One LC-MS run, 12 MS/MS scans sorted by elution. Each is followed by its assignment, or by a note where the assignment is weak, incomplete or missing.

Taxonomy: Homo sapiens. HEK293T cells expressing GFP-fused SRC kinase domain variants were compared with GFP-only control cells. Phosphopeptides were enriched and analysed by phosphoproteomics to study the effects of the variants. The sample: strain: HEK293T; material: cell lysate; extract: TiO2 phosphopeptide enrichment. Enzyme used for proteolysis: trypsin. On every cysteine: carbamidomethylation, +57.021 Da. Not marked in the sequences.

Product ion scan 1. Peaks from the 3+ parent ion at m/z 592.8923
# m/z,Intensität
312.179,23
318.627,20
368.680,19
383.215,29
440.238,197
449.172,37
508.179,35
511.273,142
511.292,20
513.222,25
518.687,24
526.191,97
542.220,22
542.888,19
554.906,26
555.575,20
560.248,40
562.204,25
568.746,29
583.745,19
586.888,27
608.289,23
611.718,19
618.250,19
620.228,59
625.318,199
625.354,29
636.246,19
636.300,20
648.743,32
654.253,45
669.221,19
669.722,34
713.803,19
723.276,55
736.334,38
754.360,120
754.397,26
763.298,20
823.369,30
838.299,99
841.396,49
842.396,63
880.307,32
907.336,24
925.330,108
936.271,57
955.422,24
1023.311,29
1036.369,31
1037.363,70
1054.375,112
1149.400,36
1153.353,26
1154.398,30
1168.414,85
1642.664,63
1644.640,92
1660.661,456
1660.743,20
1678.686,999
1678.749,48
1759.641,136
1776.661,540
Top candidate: HDDGTQS[Phospho]DSENAGAHR (98%)
Monoisotopic mass: 1775.6496 Da | Error: +3.0 ppm | Stretches of unproven order: H1-T5, S7-D8, H15-R16
Peaks accounted for: 312.18 -> y2 | 318.63 -> b6-H2O^2+ | 368.68 -> y7-H2O^2+ | 383.22 -> y3 | 440.24 -> y4 | 508.18 -> b5-H2O | 511.27 -> y5 | 513.22 -> y10-H3PO4^2+ | 526.19 -> b5 | 586.89 -> precursor-H2O^3+ | 608.29 -> y6-NH3 | 620.23 -> b12-H3PO4^2+ | 625.32 -> y6 | 636.25 -> b6-H2O | 648.74 -> b13-H3PO4^2+ | 654.25 -> b6 | 669.22 -> b12^2+ | 713.80 -> y14-H3PO4^2+ | 723.28 -> b7-H3PO4 | 754.36 -> y7 | 838.30 -> b8-H3PO4 | 841.40 -> y8 | 925.33 -> b9-H3PO4 | 936.27 -> b8 | 1023.31 -> b9 | 1054.38 -> b10-H3PO4 | 1168.41 -> b11-H3PO4 | 1776.66 -> precursor

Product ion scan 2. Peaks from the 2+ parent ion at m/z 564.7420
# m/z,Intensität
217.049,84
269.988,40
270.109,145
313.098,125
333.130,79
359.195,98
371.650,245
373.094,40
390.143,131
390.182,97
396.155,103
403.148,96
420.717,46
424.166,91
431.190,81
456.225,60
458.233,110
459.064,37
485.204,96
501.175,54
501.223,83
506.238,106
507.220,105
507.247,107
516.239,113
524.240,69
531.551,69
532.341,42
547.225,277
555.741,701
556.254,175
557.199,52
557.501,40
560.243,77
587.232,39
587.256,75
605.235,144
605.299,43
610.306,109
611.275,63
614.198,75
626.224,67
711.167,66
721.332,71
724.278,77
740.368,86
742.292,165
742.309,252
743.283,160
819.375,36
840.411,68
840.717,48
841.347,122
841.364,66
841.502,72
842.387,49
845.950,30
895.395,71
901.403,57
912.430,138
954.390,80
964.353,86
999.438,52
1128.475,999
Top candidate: ESAVHSQY[Phospho]K (99%)
Monoisotopic mass: 1127.4649 Da | Error: +4.1 ppm | Stretches of unproven order: S2-A3, Y8-K9
Peaks accounted for: 270.11 -> b3-H2O | 371.65 -> y5^2+ | 390.14 -> y2 | 501.18 -> y3-NH3 | 506.24 -> b5-H2O | 524.24 -> b5 | 555.74 -> precursor-H2O^2+ | 587.23 -> y4-H2O | 605.24 -> y4 | 611.28 -> b6 | 721.33 -> b7-H2O | 724.28 -> y5-H2O | 742.29 -> y5 | 841.36 -> y6 | 964.35 -> b8-H2O | 999.44 -> y8 | 1128.48 -> precursor

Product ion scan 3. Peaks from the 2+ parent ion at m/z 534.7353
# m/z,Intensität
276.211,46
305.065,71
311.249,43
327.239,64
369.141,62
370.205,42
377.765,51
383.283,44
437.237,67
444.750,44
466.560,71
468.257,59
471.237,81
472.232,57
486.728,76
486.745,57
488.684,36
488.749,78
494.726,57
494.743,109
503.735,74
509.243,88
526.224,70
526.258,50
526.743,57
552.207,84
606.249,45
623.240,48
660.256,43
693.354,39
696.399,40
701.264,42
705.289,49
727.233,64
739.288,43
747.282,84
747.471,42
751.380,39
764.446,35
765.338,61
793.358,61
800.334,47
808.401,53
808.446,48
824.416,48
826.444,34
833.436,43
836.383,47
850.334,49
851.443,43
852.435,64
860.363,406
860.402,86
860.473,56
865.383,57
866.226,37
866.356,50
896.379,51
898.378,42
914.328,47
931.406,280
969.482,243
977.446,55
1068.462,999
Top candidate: HALSY[Phospho]NQR (99%)
Monoisotopic mass: 1067.4550 Da | Error: +1.0 ppm | Stretches of unproven order: Y5-R8
Peaks accounted for: 526.22 -> precursor-NH3^2+ | 660.26 -> y4 | 747.28 -> y5 | 860.36 -> y6 | 931.41 -> y7 | 1068.46 -> precursor

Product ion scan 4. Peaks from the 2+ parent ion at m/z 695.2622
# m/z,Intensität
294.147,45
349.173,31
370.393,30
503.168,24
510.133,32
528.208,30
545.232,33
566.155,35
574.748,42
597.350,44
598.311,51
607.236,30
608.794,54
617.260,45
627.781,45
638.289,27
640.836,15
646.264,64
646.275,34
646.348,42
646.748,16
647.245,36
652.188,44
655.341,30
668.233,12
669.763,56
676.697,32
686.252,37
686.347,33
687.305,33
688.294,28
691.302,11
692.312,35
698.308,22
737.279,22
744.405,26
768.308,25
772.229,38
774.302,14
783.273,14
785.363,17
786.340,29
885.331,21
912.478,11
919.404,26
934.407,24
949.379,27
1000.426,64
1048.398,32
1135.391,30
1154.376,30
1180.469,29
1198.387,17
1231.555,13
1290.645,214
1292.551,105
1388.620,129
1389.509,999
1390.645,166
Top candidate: GYDDRDYYS[Phospho]R (80%); GYDDRDYY[Phospho]SR (10%)
Peaks accounted for (best match): 607.24 -> b5 | 646.28 -> precursor-H3PO4^2+ | 668.23 -> y4 | 686.25 -> precursor-H2O^2+ | 783.27 -> y5 | 885.33 -> b7 | 1048.40 -> b8 | 1198.39 -> b9-NH3 | 1389.51 -> precursor

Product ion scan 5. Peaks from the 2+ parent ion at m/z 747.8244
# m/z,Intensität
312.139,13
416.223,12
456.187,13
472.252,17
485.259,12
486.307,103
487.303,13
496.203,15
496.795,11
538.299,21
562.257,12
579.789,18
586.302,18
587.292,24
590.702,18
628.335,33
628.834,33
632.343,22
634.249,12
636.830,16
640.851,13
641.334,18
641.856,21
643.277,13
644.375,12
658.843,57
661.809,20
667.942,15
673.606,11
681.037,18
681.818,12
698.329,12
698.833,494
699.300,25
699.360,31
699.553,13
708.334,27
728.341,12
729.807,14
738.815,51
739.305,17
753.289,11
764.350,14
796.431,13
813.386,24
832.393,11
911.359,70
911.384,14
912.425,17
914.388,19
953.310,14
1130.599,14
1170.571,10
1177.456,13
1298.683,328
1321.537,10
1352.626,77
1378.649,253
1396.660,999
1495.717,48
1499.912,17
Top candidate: RSATS[Phospho]TS[Phospho]ASPTLR (45%); RSATS[Phospho]TSAS[Phospho]PTLR (15%); RSATST[Phospho]S[Phospho]ASPTLR (10%); RS[Phospho]ATSTS[Phospho]ASPTLR (5%); other (25%)
Peaks accounted for (best match): 416.22 -> b4 | 456.19 -> b9-H3PO4^2+ | 486.31 -> y4 | 586.30 -> b6-H3PO4 | 644.38 -> y6 | 698.83 -> precursor-H3PO4^2+ | 738.82 -> precursor-H2O^2+ | 739.31 -> precursor-NH3^2+ | 753.29 -> b7-H3PO4 | 911.36 -> b9-H3PO4 | 912.43 -> y8

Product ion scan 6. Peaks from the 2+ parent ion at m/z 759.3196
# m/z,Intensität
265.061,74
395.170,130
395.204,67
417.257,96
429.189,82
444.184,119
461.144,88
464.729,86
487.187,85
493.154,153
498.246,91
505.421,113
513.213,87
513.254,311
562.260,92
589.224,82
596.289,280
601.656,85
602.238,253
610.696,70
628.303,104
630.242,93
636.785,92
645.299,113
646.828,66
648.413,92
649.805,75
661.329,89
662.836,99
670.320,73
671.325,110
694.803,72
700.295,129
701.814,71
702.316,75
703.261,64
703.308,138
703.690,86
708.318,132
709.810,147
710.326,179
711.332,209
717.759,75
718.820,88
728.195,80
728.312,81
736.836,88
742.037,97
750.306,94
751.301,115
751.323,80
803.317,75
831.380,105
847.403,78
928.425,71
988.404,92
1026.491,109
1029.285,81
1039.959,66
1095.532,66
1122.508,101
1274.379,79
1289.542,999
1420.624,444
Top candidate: NNPS[Phospho]PPPDSDLER (90%)
Monoisotopic mass: 1516.6195 Da | Error: +3.4 ppm | Stretches of unproven order: P3-S4, P7-R13
Peaks accounted for: 395.17 -> b4-H3PO4 | 464.73 -> y8^2+ | 493.15 -> b4 | 513.25 -> y9^2+ | 596.29 -> y11-H3PO4^2+ | 710.33 -> precursor-H3PO4^2+ | 750.31 -> precursor-H2O^2+ | 831.38 -> y7 | 928.43 -> y8 | 1289.54 -> y11

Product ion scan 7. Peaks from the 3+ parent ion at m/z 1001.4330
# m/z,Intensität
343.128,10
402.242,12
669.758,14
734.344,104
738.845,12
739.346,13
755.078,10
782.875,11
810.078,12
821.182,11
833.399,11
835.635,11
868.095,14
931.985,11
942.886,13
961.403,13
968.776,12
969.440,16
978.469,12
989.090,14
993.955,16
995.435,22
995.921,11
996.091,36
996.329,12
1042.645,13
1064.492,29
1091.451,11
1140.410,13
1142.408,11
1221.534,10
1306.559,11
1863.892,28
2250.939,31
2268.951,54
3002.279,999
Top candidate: EDKS[Phospho]PSEESAPTTSPESVSGSVPSSGSSGR (40%); EDKSPS[Phospho]EESAPTTSPESVSGSVPSSGSSGR (10%); EDKSPSEES[Phospho]APTTSPESVSGSVPSSGSSGR (5%); other (45%)
Peaks accounted for (best match): 669.76 -> b12^2+ | 734.34 -> y8 | 738.85 -> y16^2+ | 739.35 -> y16^2+ isotope | 833.40 -> y9 | 968.78 -> precursor-H3PO4^3+ | 995.44 -> precursor-H2O^3+ | 1064.49 -> y12 | 1140.41 -> b10 | 1221.53 -> b25-H3PO4^2+ | 1306.56 -> y27-H2O^2+ | 2250.94 -> b22-H2O | 2268.95 -> b22 | 3002.28 -> precursor

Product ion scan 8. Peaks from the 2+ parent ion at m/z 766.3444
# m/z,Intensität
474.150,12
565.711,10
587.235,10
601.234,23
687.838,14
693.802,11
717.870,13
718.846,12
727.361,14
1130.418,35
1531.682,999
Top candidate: SGRQY[Phospho]DIDDAIAK (55%); S[Phospho]GRQYDIDDAIAK (5%); other (40%)
Peaks accounted for (best match): 565.71 -> b9^2+ | 601.23 -> b10^2+ | 1130.42 -> b9 | 1531.68 -> precursor

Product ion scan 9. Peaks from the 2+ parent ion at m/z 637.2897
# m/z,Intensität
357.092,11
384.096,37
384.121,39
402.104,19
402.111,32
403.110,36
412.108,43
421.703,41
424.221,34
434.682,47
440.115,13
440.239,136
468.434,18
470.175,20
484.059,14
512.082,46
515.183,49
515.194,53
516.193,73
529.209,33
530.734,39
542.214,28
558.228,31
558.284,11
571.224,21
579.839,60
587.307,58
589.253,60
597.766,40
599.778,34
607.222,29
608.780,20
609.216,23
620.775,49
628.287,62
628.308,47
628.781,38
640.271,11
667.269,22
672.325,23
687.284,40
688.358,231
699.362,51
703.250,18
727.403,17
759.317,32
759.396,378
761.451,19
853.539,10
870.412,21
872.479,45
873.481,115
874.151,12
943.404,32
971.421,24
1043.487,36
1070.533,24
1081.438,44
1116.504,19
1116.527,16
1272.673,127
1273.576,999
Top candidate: GTY[Phospho]LATFHQR (98%)
Monoisotopic mass: 1272.5652 Da | Error: -0.3 ppm | Stretches of unproven order: T2-Y3, Q9-R10
Peaks accounted for: 384.10 -> b3-H2O | 402.10 -> b3 | 440.24 -> y3 | 515.19 -> b4 | 529.21 -> int TY[Phospho]LA | 587.31 -> y4 | 599.78 -> y9-H2O^2+ | 608.78 -> y9^2+ | 628.29 -> precursor-H2O^2+ | 628.78 -> precursor-NH3^2+ | 687.28 -> b6 | 688.36 -> y5 | 759.40 -> y6 | 872.48 -> y7 | 971.42 -> b8 | 1273.58 -> precursor

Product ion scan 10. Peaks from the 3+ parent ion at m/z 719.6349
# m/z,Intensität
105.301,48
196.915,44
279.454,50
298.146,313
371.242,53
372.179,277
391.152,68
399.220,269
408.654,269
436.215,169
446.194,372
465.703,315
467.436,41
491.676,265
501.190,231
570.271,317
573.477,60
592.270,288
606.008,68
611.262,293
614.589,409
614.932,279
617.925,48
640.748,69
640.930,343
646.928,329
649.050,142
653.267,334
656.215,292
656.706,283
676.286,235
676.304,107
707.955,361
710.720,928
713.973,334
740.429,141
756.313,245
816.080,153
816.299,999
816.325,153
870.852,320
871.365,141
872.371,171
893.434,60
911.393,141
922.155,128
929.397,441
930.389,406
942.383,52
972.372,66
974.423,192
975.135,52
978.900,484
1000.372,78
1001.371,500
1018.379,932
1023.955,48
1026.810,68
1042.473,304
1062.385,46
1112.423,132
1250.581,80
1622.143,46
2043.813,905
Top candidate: LSDTTEY[Phospho]QPILSSY[Phospho]SHR (90%)
Monoisotopic mass: 2155.8864 Da | Error: -1.7 ppm | Stretches of unproven order: T5-Q8, S12-R17
Peaks accounted for: 408.65 -> y6^2+ | 570.27 -> y9^2+ | 614.59 -> y14^3+ | 713.97 -> precursor-NH3^3+ | 816.30 -> y6 | 870.85 -> y13^2+ | 911.39 -> y7-H2O | 929.40 -> y7 | 978.90 -> y15^2+ | 1000.37 -> b8-H2O | 1018.38 -> b8 | 1042.47 -> y8 | 1250.58 -> y10-NH3 | 2043.81 -> y16

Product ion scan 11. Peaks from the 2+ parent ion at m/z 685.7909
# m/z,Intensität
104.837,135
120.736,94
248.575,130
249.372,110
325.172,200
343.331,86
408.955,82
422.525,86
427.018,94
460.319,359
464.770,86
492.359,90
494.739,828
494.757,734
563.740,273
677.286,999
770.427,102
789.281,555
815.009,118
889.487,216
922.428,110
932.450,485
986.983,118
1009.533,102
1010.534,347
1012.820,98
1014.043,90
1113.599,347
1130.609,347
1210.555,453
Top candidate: CYDTY[Phospho]QLSLK (80%); other (20%)
Peaks accounted for: 460.32 -> y4 | 677.29 -> precursor-NH3^2+ | 932.45 -> y7 | 1210.56 -> y9

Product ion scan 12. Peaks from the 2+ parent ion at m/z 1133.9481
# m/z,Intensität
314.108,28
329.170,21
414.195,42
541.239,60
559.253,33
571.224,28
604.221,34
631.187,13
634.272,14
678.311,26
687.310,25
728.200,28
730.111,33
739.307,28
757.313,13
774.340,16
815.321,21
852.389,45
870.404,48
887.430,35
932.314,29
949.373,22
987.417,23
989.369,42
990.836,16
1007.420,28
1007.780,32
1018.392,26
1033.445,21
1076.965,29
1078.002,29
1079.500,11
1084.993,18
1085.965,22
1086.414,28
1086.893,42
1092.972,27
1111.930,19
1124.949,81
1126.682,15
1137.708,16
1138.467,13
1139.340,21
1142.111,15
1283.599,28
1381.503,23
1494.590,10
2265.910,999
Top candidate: QPFADQSLYTADS[Phospho]ENEEDK (40%); QPFADQSLY[Phospho]TADSENEEDK (35%); QPFADQSLYT[Phospho]ADSENEEDK (10%)
Peaks accounted for (best match): 541.24 -> b5-H2O | 559.25 -> b5 | 634.27 -> y5 | 687.31 -> b6 | 757.31 -> b7-NH3 | 774.34 -> b7 | 870.40 -> b8-NH3 | 887.43 -> b8 | 1018.39 -> y9-H3PO4 | 1124.95 -> precursor-H2O^2+